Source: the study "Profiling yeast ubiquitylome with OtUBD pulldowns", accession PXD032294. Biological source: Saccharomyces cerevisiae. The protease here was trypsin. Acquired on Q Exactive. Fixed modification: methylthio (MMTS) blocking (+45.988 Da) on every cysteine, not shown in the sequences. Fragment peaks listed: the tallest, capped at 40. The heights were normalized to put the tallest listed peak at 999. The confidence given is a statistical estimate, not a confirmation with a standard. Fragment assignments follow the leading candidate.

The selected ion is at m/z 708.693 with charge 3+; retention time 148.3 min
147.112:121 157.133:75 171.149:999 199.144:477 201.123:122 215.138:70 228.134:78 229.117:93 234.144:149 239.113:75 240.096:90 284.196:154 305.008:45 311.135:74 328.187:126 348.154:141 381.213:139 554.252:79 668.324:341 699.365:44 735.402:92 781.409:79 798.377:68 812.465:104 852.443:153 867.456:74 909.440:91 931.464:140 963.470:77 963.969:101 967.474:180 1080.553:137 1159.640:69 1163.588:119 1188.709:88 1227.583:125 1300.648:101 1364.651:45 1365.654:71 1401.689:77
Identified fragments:
| m/z | ion |
|---|---|
| 171.15 | a(2) |
| 199.14 | b(2) |
| 668.32 | y(6) |
| 967.47 | y(9) |
| 852.44 | y(8) |
| 234.14 | y(2) |
| 348.15 | int EFA |
| 931.46 | y(17)-CH4SO++ |
| 381.21 | y(3) |
| 1080.55 | y(10) |
| 328.19 | b(3) |
| 1227.58 | y(11) |
| 201.12 | int VE-CO |
| 147.11 | y(1) |
| 1163.59 | y(11)-CH4SO |
| 1300.65 | y(12)-CH4SO |
| 963.97 | y(17)++ isotope |
| 229.12 | int VE |
| 781.41 | y(7) |
| 963.47 | y(17)++ |
| 239.11 | int TH |
| 1365.65 | y(12) isotope |
| 215.14 | int IT |
| 1364.65 | y(12) |
Plausible peptides: {"VVEFAITHM(ox)IDALGTEFSK": "99%"}
Calculated mass: 2123.0609 Da | Share of listed intensity explained: 76% | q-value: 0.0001 | Source protein: Proteasome subunit alpha type-1 (SCL1, P21243) | Residues: 202-220 | Species: Saccharomyces cerevisiae | Observed mass: 2123.057 Da